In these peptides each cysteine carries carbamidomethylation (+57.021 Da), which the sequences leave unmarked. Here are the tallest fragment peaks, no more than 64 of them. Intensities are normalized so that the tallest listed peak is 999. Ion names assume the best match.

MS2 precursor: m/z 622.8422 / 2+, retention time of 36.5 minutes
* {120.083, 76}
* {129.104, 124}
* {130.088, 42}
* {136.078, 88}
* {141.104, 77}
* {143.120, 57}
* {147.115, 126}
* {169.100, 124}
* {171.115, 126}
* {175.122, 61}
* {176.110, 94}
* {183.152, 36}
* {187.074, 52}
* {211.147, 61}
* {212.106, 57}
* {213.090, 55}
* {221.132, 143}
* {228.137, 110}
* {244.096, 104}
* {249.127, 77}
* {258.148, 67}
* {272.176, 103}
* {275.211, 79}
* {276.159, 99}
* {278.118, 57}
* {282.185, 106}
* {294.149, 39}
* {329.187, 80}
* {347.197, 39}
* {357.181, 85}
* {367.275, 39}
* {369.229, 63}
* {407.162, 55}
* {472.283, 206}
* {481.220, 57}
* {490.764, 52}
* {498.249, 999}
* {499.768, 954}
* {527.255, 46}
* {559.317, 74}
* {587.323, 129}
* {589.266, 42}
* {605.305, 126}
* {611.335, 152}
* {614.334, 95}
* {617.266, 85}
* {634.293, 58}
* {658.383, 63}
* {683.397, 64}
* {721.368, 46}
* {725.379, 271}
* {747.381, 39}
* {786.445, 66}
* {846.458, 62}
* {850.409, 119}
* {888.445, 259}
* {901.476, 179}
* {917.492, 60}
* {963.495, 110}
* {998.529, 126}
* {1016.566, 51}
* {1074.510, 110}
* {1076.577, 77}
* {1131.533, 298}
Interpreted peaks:
147.115  y1
275.211  y2
721.368  y6
850.409  y7
963.495  y8
1076.577  y9
587.323  y10++
169.100  b2
282.185  b3
129.104  y1-H2O
130.088  y1-NH3
141.104  a2
Likeliest peptide: APLIEMEADKK
Match probability: 90%
Other candidates: none
Chemical formula: C54H93N13O18S | Theoretical neutral mass: 1243.6482 Da | Precursor error: +17.4 ppm | Share of listed intensity explained: 15% | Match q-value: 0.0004

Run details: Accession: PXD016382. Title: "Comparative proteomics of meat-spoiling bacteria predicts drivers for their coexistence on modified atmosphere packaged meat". The protease used was trypsin. These are HCD spectra acquired on Q Exactive HF-X.